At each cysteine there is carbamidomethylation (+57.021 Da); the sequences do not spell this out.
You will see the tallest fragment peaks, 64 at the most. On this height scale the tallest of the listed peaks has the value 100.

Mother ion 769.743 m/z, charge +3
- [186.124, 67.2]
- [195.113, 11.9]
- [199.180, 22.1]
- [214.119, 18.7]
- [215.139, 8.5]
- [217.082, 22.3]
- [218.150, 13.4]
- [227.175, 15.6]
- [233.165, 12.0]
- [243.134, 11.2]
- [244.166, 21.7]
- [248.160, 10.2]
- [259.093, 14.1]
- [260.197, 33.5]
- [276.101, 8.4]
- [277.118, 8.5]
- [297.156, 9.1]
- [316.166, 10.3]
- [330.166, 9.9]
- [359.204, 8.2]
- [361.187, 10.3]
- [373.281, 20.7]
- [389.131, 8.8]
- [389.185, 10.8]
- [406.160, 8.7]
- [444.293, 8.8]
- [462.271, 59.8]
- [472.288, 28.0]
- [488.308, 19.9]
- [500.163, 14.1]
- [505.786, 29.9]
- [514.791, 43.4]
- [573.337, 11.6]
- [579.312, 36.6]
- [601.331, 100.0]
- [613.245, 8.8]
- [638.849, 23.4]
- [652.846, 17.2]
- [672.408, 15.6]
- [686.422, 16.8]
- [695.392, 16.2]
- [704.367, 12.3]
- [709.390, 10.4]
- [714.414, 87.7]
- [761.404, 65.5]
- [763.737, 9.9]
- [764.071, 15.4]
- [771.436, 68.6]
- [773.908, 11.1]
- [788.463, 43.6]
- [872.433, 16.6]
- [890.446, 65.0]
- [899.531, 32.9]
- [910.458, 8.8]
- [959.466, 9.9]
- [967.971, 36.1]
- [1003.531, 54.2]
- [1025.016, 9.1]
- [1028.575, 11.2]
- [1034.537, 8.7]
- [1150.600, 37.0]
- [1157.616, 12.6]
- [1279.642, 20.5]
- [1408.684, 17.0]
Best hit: RTTIEIGKEEFLEGTDDLLK 99%
Modifications: none
Chemical formula: C101H167N25O36
Calculated monoisotopic mass: 2306.2006 Da
Bond coverage: 14 of 19
Protein: Trigger factor (tig, B5Y8Q5)
Position in protein: 181-200
Observed mass: 2306.207 Da
Residues whose order the peaks leave open: R1-T3, G14-D16, L19-K20
Interpreted peaks:
260.20  y(2)
373.28  y(3)
488.31  y(4)
761.40  y(7)
890.45  y(8)
1003.53  y(9)
1150.60  y(10)
1279.64  y(11)
1408.68  y(12)
359.20  b(3)
472.29  b(4)
601.33  b(5)
714.41  b(6)
771.44  b(7)
899.53  b(8)
1028.58  b(9)
514.79  b(9)^2
1157.62  b(10)
579.31  b(10)^2
652.85  b(11)^2
709.39  b(12)^2
773.91  b(13)^2
910.46  b(16)^2
967.97  b(17)^2
872.43  y(8)-H2O
505.79  b(9)-H2O^2
959.47  b(17)-NH3^2
444.29  a(4)
573.34  a(5)
686.42  a(6)
763.74  prec-H2O^3
764.07  prec-NH3^3
186.12  int. GK
199.18  int. LL-CO
215.14  int. TI
217.08  int. TD
227.18  int. LL
243.13  int. IE
259.09  int. EE
277.12  int. EF
389.13  int. GTDD
406.16  int. EEF

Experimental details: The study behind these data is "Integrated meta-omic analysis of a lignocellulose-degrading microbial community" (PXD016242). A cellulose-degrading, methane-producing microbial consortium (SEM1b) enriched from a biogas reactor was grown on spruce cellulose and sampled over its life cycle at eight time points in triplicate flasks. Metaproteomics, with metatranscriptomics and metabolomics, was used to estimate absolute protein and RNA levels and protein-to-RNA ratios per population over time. Recorded for this sample: organism: SEM1b microbial consortium (Ruminiclostridium thermocellum, Coprothermobacter proteolyticus, Methanothermobacter thermautotrophicus and others); material: cells from culture; medium: spruce cellulose medium; time: 23 h. Cleavage enzyme: trypsin. Fragmentation by HCD; spectra measured on Q Exactive.